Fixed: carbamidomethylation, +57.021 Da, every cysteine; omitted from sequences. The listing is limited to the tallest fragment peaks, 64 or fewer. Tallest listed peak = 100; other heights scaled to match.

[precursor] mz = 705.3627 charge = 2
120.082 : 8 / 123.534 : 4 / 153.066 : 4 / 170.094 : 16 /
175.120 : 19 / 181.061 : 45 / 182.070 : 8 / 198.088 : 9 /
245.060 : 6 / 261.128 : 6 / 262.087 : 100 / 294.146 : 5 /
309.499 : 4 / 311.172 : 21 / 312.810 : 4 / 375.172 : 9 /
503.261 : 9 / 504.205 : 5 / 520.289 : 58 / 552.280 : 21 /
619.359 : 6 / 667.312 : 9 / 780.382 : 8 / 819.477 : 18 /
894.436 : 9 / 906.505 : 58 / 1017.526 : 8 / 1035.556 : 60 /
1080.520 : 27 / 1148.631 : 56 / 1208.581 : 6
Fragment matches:
- 175.12: y1 +R
- 520.29: y4 +PTF
- 619.36: y5 +V
- 819.48: y7 +LS
- 906.51: y8 +S
- 1035.56: y9 +E
- 1148.63: y10 +I
- 262.09: b2 +NM[+15.9949]
- 375.17: b3 +I
- 503.26: y4-NH3
- 198.09: b2-CH4SO
- 245.06: b2-NH3
- 311.17: b3-CH4SO
- 261.13: internal M[+15.9949]I
- 120.08: Imm-F
Assignment: NM[+15.9949]IESLSVPTFR
Certainty: 0.99
Alternative assignments: n/a
Calculated mass: 1408.7021 Da | Precursor mass error: +6.2 ppm | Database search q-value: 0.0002 | Measured neutral mass: 1408.711 Da

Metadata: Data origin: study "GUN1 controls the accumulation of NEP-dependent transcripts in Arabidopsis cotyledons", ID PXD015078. The origin of the sample is Arabidopsis thaliana. Cleavage enzyme: trypsin. The mass spectrometer used for acquisition was Q Exactive.